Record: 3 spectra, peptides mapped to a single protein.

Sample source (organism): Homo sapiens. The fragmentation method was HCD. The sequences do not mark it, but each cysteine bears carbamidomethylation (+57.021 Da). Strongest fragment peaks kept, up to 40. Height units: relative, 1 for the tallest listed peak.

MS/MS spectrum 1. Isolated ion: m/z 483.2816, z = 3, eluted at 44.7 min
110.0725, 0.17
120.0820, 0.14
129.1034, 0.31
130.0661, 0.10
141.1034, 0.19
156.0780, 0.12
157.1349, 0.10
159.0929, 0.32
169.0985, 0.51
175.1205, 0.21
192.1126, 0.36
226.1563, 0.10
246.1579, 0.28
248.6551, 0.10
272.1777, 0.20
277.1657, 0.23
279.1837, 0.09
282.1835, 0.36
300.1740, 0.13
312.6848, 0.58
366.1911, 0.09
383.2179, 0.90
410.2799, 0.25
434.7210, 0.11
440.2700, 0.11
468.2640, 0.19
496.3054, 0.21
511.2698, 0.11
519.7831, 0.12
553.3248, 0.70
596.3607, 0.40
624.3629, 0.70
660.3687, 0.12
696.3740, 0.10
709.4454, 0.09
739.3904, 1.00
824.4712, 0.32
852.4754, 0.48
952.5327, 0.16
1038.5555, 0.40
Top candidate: KPAIWLDAGIHAR, 0.99
Ion assignments: 110.0725 (H immonium), 141.1034 (PA-CO internal), 159.0929 (W immonium), 169.0985 (PA internal), 175.1205 (y1), 192.1126 (y3 2+), 226.1563 (b2), 246.1579 (y2), 248.6551 (y4 2+), 272.1777 (IW-CO internal), 277.1657 (y5 2+), 279.1837 (b3-H2O), 282.1835 (PAI internal), 300.1740 (IW internal), 312.6848 (y6 2+), 366.1911 (y3-NH3), 383.2179 (y3), 410.2799 (b4), 468.2640 (PAIW internal), 496.3054 (y4), 511.2698 (y9-NH3 2+), 519.7831 (y9 2+), 553.3248 (y5), 596.3607 (b5), 624.3629 (y6), 660.3687 (y12 2+), 696.3740 (PAIWLD internal), 709.4454 (b6), 739.3904 (y7), 824.4712 (b7), 852.4754 (y8), 952.5327 (b9), 1038.5555 (y9)

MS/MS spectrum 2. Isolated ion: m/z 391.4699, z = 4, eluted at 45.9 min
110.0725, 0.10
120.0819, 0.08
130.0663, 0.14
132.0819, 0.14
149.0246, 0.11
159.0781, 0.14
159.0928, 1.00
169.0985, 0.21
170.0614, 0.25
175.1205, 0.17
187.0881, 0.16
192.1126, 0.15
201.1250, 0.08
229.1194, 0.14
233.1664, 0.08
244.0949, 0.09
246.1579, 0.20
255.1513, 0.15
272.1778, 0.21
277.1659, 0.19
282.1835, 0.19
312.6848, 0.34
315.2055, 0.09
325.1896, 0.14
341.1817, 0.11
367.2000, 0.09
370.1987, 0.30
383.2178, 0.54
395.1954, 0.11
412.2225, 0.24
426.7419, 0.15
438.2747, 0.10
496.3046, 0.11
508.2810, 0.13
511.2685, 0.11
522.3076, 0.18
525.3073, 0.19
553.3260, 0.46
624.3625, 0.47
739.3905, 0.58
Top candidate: DKPAIWLDAGIHAR, 0.99
Ion assignments: 110.0725 (H immonium), 159.0928 (W immonium), 169.0985 (PA internal), 175.1205 (y1), 192.1126 (y3 2+), 201.1250 (LD-CO internal), 229.1194 (LD internal), 244.0949 (DAG internal), 246.1579 (y2), 277.1659 (y5 2+), 282.1835 (PAI internal), 312.6848 (y6 2+), 341.1817 (b3), 370.1987 (y7 2+), 383.2178 (y3), 395.1954 (b4-NH3), 412.2225 (b4), 426.7419 (y8 2+), 496.3046 (y4), 508.2810 (b5-NH3), 511.2685 (y9-NH3 2+), 525.3073 (b5), 553.3260 (y5), 624.3625 (y6), 739.3905 (y7)

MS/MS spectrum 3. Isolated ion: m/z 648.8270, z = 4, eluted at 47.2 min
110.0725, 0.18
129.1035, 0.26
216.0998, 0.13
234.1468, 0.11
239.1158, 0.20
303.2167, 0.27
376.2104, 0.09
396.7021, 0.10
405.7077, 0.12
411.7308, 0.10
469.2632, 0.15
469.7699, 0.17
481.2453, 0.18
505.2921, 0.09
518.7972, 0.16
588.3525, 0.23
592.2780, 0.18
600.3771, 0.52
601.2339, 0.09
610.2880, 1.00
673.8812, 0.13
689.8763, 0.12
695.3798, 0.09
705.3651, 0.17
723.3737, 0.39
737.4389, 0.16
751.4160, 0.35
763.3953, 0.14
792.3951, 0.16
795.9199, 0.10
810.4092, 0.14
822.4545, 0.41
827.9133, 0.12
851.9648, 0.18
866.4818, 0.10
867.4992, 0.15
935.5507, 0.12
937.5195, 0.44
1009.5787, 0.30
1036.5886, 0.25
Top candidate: HTLEEISQEM(+15.99)DNLVAEHPGLVSK, 0.99
Ion assignments: 110.0725 (H immonium), 129.1035 (y1-H2O), 216.0998 (SQ internal), 234.1468 (y2), 239.1158 (b2), 396.7021 (b7-H2O 2+), 405.7077 (b7 2+), 469.2632 (y9 2+), 481.2453 (b4), 518.7972 (y10 2+), 592.2780 (b5-H2O), 600.3771 (y6), 610.2880 (b5), 689.8763 (y13 2+), 695.3798 (a6), 705.3651 (b6-H2O), 723.3737 (b6), 737.4389 (y7), 763.3953 (y14 2+), 792.3951 (b7-H2O), 795.9199 (y15-CH4SO 2+), 810.4092 (b7), 827.9133 (y15 2+), 866.4818 (y8), 937.5195 (y9), 1036.5886 (y10)

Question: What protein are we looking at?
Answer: Carboxypeptidase A2 (CPA2, P48052).

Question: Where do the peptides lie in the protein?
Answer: HTLEEISQEMDNLVAEHPGLVSK (124-146), DKPAIWLDAGIHAR (168-181), KPAIWLDAGIHAR (169-181).

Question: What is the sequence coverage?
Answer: Residues covered: 37; residues in the protein: 419; coverage: 9%.